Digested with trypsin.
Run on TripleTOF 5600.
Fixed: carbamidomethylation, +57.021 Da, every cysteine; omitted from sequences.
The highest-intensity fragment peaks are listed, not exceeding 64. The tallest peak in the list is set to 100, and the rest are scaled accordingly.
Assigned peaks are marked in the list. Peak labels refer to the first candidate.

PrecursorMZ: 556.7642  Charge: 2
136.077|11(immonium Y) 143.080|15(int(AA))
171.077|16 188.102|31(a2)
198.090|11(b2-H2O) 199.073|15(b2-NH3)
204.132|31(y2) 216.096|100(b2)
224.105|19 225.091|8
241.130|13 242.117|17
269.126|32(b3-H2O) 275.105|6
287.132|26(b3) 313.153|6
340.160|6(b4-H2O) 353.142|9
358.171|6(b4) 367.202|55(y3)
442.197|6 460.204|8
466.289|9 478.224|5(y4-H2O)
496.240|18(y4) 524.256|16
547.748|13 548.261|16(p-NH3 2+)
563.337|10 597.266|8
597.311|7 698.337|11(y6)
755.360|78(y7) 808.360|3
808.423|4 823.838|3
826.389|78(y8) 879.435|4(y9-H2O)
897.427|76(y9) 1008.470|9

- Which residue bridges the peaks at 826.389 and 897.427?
  Here the gap is 71.038, a match for alanine (A) with its residue mass of 71.037.

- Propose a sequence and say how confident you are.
  NTAAGTTEYGK, 99%